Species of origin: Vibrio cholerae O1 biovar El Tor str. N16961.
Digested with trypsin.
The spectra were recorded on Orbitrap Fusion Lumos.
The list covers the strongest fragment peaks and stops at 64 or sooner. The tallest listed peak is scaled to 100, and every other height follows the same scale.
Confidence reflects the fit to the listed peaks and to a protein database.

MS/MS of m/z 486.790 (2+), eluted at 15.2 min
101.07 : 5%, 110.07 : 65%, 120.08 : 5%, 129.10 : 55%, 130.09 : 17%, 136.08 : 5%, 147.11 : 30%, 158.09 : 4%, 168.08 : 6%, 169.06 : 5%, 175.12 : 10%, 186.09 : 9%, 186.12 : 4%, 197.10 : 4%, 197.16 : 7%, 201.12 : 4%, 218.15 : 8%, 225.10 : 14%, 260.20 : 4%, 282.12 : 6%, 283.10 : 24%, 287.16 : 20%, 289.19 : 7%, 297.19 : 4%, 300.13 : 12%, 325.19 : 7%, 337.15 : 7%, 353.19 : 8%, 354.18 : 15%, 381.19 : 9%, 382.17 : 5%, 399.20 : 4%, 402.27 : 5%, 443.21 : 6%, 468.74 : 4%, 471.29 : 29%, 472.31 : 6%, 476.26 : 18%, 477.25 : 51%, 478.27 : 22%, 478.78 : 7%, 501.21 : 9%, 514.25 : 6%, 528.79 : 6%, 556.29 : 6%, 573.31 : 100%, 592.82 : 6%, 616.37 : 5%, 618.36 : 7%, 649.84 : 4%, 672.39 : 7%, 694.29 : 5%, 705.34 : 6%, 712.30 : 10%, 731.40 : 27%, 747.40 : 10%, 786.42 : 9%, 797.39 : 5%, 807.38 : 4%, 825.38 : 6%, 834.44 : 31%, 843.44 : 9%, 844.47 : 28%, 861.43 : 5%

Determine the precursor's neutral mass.
Subtract 1.00728 from the m/z and multiply the result by 2: 971.565 Da.

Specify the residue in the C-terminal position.
It is lysine (K).

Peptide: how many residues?
Length: 9 residues.

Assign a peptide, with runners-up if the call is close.
KIDDVLAAK
Probability correct: 0.99
Runners-up: none in contention

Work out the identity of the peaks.
y1-H2O at 129.10, y1-NH3 at 130.09, y1 at 147.11, y2-NH3 at 201.12, y2 at 218.15, y3 at 289.19, y4 at 402.27, y6 at 616.37, y7 at 731.40, y8 at 844.47
Probable second peptide in the scan: HSEFPGGLK, 2+, precursor 486.25. Ions: b2 at 225.10, y2 at 260.20, y5 at 471.29, b4 at 501.21, y6 at 618.36, b7 at 712.30, y7 at 747.40, y8 at 834.44